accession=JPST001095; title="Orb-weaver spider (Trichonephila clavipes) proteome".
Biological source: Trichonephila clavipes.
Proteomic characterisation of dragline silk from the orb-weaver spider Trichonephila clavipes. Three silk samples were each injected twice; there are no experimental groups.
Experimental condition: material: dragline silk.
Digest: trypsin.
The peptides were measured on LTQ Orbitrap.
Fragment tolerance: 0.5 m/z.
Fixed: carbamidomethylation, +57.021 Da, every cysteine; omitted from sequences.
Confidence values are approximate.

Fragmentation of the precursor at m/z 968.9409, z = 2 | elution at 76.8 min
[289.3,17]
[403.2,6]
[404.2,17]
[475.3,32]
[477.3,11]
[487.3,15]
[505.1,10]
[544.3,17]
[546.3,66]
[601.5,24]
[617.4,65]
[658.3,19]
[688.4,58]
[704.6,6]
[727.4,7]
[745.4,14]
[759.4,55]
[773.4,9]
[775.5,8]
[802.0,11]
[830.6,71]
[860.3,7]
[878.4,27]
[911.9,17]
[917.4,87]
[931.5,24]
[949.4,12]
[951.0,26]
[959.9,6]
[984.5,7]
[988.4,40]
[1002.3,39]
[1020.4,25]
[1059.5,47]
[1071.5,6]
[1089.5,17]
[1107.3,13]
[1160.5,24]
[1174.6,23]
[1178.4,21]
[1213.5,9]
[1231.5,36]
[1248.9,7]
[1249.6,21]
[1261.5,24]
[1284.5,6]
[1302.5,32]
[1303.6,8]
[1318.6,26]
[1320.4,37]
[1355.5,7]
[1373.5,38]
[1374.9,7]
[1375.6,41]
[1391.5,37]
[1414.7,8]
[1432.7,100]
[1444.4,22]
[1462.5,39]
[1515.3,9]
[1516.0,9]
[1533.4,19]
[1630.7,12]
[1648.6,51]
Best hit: GGYGGLGGGSDAAAAAAGATDGGR
Est. probability: 99%
Modified residues: none
Monoisotopic mass: 1935.8671 Da
Share of listed intensity explained: 53%
Cleavages seen: 15 of 23
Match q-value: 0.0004
Taxon: Trichonephila clavipes
Residues the ladder does not order: A16-T20, G22-R24
Explained peaks: y3 (289.3); y4 (404.2); y9 (775.5); y11 (917.4); y12 (988.4); y13 (1059.5); y14 (1174.6); y15 (1261.5); y16 (1318.6); y17 (1375.6); y17 2+ (688.4); y18 (1432.7); y19 2+ (773.4); y20 2+ (802.0); y21 2+ (830.6); y22 2+ (911.9); b11 (878.4); b12 (949.4); b13 (1020.4); b21 (1648.6); b7-H2O (544.3); b9-H2O (658.3); b10-H2O (745.4); b11-H2O (860.3); b21-H2O (1630.7); a6 (477.3); b6-H2O or y5-H2O (487.3); y5 or b6 (505.1); b12-H2O or y23-H2O 2+ (931.5); precursor-H2O 2+ (959.9)